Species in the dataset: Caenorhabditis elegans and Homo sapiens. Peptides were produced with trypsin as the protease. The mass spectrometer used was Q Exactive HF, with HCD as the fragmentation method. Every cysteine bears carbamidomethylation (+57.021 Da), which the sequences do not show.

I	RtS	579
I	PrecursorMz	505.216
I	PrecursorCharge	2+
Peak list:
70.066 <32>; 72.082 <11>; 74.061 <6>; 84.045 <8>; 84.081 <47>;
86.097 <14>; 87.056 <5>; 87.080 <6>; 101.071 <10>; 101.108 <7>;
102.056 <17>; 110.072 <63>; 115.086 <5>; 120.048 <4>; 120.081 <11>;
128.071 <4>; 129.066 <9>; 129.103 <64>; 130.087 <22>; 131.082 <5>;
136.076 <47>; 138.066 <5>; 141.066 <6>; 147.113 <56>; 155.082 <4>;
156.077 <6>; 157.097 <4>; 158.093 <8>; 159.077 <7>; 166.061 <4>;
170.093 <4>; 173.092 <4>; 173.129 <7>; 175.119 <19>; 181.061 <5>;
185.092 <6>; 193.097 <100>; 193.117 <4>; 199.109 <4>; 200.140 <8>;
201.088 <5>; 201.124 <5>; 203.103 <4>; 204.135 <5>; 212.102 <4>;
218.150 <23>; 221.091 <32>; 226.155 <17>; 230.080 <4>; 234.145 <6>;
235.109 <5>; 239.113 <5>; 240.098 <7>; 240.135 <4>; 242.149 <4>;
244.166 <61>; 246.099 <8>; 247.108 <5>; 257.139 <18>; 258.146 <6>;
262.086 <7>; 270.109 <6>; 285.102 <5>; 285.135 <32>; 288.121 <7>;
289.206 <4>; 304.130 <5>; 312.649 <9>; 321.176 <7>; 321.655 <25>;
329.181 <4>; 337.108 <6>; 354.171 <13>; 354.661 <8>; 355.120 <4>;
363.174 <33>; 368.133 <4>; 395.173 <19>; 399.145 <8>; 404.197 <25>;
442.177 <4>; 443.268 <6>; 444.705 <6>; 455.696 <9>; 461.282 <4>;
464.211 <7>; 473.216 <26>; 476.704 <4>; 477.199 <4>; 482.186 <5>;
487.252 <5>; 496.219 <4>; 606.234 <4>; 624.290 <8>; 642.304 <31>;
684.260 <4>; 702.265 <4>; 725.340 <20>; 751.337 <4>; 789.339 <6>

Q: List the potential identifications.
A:
#1 GYM(ox)HTCPK	99%

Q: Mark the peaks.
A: a2 = 193.097, y1-H2O = 129.103, immonium H = 110.072, y2 = 244.166, y1 = 147.113, immonium Y = 136.076, immonium K-NH3 = 84.081, y6-CH4SO 2+ = 363.174, b2 = 221.091, immonium P = 70.066, y5 = 642.304, p-CH4SO 2+ = 473.216, y3 = 404.197, y5 2+ = 321.655, y1-NH3 = 130.087, y6-CH4SO = 725.340, y6 2+ = 395.173, y2-H2O = 226.155, y5-H2O 2+ = 312.649, y5-H2O = 624.290, int HTC = 399.145, immonium K = 101.108, int TC = 262.086, immonium T = 74.061, y7-CH4SO 2+ = 444.705, y6 = 789.339, b3-CH4SO = 304.130, int HT = 239.113, int M(ox)H = 285.102, b6-CH4SO = 702.265, y7 2+ = 476.704, b5 = 606.234

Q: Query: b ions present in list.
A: b2 and b5.

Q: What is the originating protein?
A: Mitochondrial cytochrome c oxidase subunit VIc/VIIs domain-containing protein (B0035.18, Q52GY9, Caenorhabditis elegans), residues 67 to 74 (shared; other genes: 1).

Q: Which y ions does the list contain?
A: y1, y2, y3, y5, y6 and y7.